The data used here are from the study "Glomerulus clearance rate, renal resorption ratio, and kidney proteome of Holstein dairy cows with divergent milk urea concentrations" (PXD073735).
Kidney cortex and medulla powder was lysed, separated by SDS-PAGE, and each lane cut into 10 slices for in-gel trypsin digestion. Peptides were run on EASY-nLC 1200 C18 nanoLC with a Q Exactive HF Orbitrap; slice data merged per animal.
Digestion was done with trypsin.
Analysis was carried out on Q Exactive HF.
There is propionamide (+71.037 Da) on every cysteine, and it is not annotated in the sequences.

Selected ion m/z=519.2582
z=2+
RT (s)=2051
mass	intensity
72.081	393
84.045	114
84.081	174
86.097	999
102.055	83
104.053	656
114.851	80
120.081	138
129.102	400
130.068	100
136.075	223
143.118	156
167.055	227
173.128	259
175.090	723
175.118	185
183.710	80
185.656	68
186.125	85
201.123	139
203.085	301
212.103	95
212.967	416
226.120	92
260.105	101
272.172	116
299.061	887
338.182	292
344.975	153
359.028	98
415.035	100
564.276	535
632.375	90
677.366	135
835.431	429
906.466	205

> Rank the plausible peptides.
MAGTLPEYR
Estimated probability: 0.99

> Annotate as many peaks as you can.
- immonium E-H2O, 84.045
- immonium L/I, 86.097
- immonium E, 102.055
- immonium M, 104.053
- immonium Y, 136.075
- a2, 175.090
- y1, 175.118
- b2, 203.085
- b3, 260.105
- y2, 338.182
- y4, 564.276
- y5, 677.366
- y7, 835.431
- y8, 906.466

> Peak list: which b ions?
b2 and b3.

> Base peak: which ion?
The ion immonium L/I accounts for m/z 86.097: the immonium ion of leucine or isoleucine.

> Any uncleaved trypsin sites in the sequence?
There are none.

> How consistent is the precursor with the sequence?
The theoretical value, m/z 519.2579, yields a relative error of +0.7 ppm.